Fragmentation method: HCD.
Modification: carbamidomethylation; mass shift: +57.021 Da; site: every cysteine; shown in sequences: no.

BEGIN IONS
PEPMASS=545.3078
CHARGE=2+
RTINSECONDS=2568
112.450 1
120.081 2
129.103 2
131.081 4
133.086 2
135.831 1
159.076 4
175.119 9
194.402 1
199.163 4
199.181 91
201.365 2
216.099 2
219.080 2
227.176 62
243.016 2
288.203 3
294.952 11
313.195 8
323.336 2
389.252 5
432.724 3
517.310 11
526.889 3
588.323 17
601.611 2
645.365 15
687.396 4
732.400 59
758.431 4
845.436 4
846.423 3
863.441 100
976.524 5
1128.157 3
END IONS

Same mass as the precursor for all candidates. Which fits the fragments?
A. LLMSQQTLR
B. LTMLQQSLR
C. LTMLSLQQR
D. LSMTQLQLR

Candidate A, LLMSQQTLR.

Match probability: 99%
Annotation:
y1 +R 175.119
y2 +L 288.203
y3 +T 389.252
y4 +Q 517.310
y5 +Q 645.365
y6 +S 732.400
y7 +M 863.441
y8 +L 976.524
b2 +LL 227.176
y7-H2O 845.436
a2 199.181
int SQ 216.099
int MS 219.080